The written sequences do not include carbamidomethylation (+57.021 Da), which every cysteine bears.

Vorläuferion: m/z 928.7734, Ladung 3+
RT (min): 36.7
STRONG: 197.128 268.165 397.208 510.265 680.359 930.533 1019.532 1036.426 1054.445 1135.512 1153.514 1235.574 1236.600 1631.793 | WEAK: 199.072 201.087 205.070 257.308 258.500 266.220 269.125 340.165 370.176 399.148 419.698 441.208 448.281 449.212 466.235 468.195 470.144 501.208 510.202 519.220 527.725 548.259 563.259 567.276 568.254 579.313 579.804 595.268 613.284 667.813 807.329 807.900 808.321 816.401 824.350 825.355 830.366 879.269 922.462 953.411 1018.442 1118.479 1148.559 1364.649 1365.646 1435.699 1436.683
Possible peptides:
- QTHVDNEETVPVAESEPGNATMSTLK (very high)
PTMs: none
Molecular formula: C115H186N32O46S
Share of listed intensity explained: 70%
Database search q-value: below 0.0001
Measured neutral mass: 2783.298 Da
Matched peaks: 448.281: y4+, 579.313: y5+, 680.359: y6+, 922.462: y9+, 1019.532: y10+, 510.265: y10++, 1148.559: y11+, 1235.574: y12+, 1364.649: y13+, 1435.699: y14+, 1631.793: y16+, 816.401: y16++, 466.235: b4+, 824.350: b7+, 953.411: b8+, 1054.445: b9+, 527.725: b9++, 1153.514: b10+, 807.900: y16-NH3++, 449.212: b4-NH3+, 563.259: b5-H2O+, 807.329: b7-NH3+, 468.195: b8-H2O++, 1036.426: b9-H2O+, 519.220: b9-NH3++, 1135.512: b10-H2O+, 568.254: b10-H2O++, 197.128: int VP, 201.087: int AE, 268.165: int PVA, 269.125: int PGN, 397.208: int PVAE, 441.208: int PGNAT, 613.284: int PVAESE, 1365.646: y13+ iso1

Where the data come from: Digestion was done with trypsin. Fragmentation used: HCD.